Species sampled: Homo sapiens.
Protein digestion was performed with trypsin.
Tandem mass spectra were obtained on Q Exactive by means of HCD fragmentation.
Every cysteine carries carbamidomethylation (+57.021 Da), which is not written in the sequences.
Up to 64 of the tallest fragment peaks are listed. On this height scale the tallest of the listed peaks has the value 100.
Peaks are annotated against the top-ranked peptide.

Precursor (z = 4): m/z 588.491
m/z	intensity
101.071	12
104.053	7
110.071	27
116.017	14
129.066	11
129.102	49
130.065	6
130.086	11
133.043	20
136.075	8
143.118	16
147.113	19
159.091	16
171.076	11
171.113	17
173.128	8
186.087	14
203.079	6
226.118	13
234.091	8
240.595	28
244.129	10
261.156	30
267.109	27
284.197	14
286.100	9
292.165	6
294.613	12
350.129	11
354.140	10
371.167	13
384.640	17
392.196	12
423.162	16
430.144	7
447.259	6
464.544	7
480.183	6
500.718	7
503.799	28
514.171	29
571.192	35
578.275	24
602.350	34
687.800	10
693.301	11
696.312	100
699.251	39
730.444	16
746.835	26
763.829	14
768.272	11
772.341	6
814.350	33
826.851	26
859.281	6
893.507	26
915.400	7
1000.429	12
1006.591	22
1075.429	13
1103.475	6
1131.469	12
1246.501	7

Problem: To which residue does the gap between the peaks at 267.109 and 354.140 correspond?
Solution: The interval measures 87.031 and matches serine (S), residue mass 87.032.

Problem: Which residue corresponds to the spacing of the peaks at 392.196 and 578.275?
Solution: The match is tryptophan (W): gap 186.079, residue mass 186.079.

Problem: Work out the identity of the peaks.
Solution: y1+ = 147.113; y2+ = 261.156; y3+ = 392.196; y4+ = 578.275; y5+ = 693.301; y11++ = 696.312; y11+++ = 464.544; y12++ = 746.835; y13++ = 826.851; b2+ = 267.109; b3+ = 354.140; b4+ = 514.171; b5+ = 571.192; b5++ = 286.100; b6+ = 699.251; b6++ = 350.129; b7+ = 859.281; b7++ = 430.144; y1-H2O+ = 129.102; y1-NH3+ = 130.086; y2-NH3+ = 244.129; y11-NH3++ = 687.800; internal GQ = 186.087; imm. Q = 101.071; imm. M = 104.053; imm. H = 110.071; imm. C(cam) = 133.043; imm. W = 159.091

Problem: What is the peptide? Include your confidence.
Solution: HESCGQCTPCREGVDWMNK (99%)

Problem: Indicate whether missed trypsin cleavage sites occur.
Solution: Missed cleavage count: 1; located after R11.

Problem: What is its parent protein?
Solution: NADH dehydrogenase [ubiquinone] flavoprotein 1, mitochondrial (NDUFV1, P49821), residues 376 to 394.